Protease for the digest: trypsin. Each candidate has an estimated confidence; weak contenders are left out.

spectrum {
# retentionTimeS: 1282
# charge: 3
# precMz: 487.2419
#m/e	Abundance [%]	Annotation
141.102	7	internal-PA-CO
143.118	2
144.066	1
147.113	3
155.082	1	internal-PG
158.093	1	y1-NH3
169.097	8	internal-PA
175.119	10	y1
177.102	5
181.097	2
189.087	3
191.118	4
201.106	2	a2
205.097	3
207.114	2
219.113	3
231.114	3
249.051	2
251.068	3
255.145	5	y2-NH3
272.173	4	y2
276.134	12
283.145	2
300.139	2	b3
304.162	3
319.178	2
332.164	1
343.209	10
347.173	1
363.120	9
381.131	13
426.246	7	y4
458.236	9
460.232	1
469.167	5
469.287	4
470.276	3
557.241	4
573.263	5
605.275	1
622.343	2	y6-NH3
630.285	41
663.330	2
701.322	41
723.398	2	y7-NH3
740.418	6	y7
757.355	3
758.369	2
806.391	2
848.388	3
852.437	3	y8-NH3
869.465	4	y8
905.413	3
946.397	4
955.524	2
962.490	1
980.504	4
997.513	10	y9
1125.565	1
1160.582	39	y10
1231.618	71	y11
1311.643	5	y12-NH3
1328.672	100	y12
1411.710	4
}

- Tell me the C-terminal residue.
  R, that is, arginine.

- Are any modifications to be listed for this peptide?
  No modifications to list.

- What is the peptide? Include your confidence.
  MPAYQETGRPGPR [0.99]

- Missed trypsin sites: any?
  Zero.